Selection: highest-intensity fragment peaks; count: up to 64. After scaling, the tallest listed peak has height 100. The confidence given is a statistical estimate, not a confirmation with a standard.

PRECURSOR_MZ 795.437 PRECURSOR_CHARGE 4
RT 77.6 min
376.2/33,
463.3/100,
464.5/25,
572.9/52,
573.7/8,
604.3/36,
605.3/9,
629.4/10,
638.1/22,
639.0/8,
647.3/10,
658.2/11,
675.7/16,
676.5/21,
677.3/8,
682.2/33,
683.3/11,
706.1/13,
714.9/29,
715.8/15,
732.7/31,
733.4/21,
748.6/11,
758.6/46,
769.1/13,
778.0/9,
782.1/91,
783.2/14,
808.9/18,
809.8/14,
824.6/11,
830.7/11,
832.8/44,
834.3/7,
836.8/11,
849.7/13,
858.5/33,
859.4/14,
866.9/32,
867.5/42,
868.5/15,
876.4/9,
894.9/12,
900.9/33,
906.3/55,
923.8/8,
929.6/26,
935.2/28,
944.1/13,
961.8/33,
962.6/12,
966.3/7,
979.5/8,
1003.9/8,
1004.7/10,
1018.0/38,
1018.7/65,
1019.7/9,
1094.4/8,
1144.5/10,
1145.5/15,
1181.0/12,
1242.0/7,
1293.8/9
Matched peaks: 376.2 = y1; 463.3 = y2; 1144.5 = y8; 572.9 = y8++; 629.4 = y9++; 714.9 = y11++; 758.6 = y12++; 808.9 = y13++; 858.5 = y14++; 604.3 = b3; 979.5 = b6; 782.1 = b12++; 832.8 = b13++; 876.4 = b14++; 961.8 = b16++; 1018.0 = b17++; 866.9 = b14-H2O++; 605.3 = b3 M+1
Top candidate: [TMT6plex]-NFIPFMNSLGLVTSNGLPEVENLSK[TMT6plex]
Assignment confidence: near certain
Mods: a TMT 6/10/11-plex tag on the N-terminus and a TMT 6/10/11-plex tag on K25
Chemical formula: C138[13C]8H234N32[15N]2O42S
Calculated monoisotopic mass: 3177.7150 Da
Bond coverage: 10 of 24
Protein: Retinoblastoma-associated protein (RB1, P06400)
Protein positions: 295-319
Protein's organism: Homo sapiens
Stretches of unproven order: N1-I3, P4-M6, N7-L11, N15-G16, P18-L23

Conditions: The biological material was derived from Homo sapiens. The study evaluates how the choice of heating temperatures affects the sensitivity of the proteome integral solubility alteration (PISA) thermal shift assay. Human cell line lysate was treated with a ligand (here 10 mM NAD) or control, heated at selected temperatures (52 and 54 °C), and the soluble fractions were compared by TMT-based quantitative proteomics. Recorded for this sample: material: cell line lysate. Digestion was done with trypsin. Instrument: Orbitrap Fusion; fragmentation: CID. Fragments were measured at unit resolution, so match them within 0.5 m/z.